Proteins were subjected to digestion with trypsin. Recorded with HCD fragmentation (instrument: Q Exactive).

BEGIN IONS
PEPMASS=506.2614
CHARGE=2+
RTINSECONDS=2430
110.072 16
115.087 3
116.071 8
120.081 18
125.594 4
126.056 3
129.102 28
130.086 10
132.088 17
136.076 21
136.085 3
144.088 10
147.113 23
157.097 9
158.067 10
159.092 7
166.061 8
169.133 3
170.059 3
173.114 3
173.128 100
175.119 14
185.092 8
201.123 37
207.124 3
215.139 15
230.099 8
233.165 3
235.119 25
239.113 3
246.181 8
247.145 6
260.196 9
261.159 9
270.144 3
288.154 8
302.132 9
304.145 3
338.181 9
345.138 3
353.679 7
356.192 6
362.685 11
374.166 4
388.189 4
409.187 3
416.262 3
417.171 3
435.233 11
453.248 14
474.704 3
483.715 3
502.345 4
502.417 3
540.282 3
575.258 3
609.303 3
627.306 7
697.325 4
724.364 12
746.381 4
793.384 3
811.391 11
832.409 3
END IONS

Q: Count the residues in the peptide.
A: 10 amino acid residues.

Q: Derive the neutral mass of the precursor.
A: 1010.508 Da, where the mass equals 2 times (m/z − 1.00728).

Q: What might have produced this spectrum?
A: SLSPSSPHTV
Probability correct: 99%

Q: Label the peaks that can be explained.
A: 110.072: imm(H) | 157.097: internal SP-CO | 173.128: a2 | 185.092: internal SP | 201.123: b2 | 207.124: internal PH-CO | 235.119: internal PH | 239.113: internal HT | 270.144: b3-H2O | 288.154: b3 | 338.181: y3-H2O | 353.679: y7-H2O 2+ | 356.192: y3 | 362.685: y7 2+ | 388.189: b8-H2O 2+ | 435.233: y4-H2O | 453.248: y4 | 540.282: y5 | 609.303: y6-H2O | 627.306: y6 | 724.364: y7 | 793.384: b8 | 811.391: y8

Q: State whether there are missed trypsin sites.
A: None present.